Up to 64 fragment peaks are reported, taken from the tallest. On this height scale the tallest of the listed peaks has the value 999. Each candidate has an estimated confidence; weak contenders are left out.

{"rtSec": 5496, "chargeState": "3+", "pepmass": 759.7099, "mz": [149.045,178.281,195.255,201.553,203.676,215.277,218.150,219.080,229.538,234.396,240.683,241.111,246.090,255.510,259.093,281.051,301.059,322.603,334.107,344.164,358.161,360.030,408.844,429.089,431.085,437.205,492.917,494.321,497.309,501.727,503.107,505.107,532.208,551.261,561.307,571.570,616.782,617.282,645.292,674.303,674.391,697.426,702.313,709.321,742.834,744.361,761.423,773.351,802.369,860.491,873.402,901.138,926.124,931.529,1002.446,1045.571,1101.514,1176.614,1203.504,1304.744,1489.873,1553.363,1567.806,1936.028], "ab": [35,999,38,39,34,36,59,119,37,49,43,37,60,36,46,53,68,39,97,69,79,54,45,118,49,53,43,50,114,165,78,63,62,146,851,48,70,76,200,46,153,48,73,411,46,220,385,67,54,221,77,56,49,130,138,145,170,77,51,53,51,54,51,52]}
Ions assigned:
218.150 → y2
219.080 → b2
246.090 → int MN
259.093 → int EE
334.107 → b3
344.164 → int PVM(+15.99)
358.161 → int VEE
497.309 → y5-CH4SO
532.208 → b5
561.307 → y5
645.292 → b6
674.391 → y6
697.426 → y7-CH4SO
744.361 → b7
761.423 → y7
860.491 → y8
873.402 → b8
931.529 → y9
1002.446 → b9
1045.571 → y10
1101.514 → b10
1176.614 → y11
Sequences that fit: {"M(+15.99)ADPTIVEEVMNAVSIPVM(+15.99)AK": 0.99}
Elemental formula: C97H165N23O33S3
Explained intensity: 49%
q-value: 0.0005
Protein: Pyridoxal 5'-phosphate synthase subunit PdxS (pdxS, P37527)
Location: 61-81
Protein's organism: Bacillus subtilis
Observed mass: 2276.108 Da
Order not shown by the fragments: M1-A2, P4-T5, P17-M19, A20-K21

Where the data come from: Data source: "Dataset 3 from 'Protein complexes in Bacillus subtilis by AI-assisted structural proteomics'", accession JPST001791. The sample was sourced from Bacillus subtilis subsp. subtilis str. 168. Digestion: trypsin. The mass spectrometer used for acquisition was Orbitrap Fusion Lumos.